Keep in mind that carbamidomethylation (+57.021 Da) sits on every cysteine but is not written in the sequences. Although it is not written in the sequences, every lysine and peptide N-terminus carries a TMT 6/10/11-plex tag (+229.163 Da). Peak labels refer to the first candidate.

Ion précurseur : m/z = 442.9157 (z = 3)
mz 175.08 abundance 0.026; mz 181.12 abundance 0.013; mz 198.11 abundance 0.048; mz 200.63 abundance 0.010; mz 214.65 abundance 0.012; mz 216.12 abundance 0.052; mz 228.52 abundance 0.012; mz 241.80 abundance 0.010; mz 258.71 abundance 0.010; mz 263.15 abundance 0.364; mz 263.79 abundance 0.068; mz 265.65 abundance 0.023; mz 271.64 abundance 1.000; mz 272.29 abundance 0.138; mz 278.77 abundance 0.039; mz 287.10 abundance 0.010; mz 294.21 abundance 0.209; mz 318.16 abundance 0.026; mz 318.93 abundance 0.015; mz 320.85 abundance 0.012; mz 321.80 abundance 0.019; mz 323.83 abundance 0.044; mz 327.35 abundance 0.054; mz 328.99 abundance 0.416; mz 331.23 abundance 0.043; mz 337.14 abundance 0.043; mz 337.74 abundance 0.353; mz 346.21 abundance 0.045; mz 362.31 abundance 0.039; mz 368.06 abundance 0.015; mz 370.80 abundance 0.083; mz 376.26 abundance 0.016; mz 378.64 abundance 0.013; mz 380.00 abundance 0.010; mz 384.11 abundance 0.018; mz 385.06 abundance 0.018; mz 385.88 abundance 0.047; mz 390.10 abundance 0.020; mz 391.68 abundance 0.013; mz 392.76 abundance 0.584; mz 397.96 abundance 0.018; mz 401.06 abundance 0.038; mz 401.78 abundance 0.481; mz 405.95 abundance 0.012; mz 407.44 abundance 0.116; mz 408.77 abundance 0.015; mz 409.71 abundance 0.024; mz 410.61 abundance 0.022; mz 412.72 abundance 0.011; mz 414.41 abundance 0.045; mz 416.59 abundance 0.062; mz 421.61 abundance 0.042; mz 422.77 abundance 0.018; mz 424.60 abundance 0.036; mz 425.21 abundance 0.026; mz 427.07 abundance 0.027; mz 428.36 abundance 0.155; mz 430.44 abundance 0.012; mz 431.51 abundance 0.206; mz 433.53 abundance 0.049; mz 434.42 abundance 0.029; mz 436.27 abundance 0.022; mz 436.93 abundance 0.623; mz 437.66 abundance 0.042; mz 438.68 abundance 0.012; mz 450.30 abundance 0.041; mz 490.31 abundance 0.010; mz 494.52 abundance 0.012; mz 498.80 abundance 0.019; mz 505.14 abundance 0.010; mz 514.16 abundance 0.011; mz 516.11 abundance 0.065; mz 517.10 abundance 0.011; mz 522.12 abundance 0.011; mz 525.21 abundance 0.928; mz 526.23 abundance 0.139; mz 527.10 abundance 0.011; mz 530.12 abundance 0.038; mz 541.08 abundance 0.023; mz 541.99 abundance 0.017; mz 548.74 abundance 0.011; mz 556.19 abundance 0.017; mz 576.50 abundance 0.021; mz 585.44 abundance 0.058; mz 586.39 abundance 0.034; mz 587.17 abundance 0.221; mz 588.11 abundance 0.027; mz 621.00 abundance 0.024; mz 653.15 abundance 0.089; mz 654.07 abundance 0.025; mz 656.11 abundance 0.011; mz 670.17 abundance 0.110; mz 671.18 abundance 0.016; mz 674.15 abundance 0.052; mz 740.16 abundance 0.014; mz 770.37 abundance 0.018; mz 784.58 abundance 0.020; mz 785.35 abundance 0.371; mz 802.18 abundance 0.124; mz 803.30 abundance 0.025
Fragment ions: y1 +R (175.08), y4 +PGV (428.36), y5 +P (525.21), y5 2+ (263.15), y6 +Q (653.15), y7 2+ +S (370.80), b3 +ASQ (516.11), b4 +A (587.17), b4 2+ (294.21), b5 +S (674.15), b5 2+ (337.74), b6 +Q (802.18), b6 2+ (401.78), b6-H2O 2+ (392.76), precursor-H2O 3+ (436.93), b3 iso1 (517.10), y5 iso1 (526.23), b4 iso1 (588.11), y6 iso1 (654.07), b6 iso1 (803.30)
Peptide call: ASQASQPPGVR (confident, 99%)
Modifications: only the fixed ones; Chemical formula: C53[13C]4H96N17[15N]O18; Theoretical neutral mass: 1325.7255 Da; Error: -0.1 ppm; Explained intensity: 52%; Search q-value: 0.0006; Species: Mus musculus; Measured neutral mass: 1325.725 Da; Stretches of unproven order: A1-Q3, P8-V10

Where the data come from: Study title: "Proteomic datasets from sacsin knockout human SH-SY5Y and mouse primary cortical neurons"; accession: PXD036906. Sample source (organism): Mus musculus. Lysates acetone precipitated, reduced, alkylated, trypsin digested, TMT labelled and mixed, high pH reversed-phase fractionated into 24 concatenated fractions; nanoLC C18 on Orbitrap Fusion Lumos in SPS-MS3 mode. Digested with trypsin. Fragmentation | CID. The fragment scans are low resolution (about ±0.5 m/z).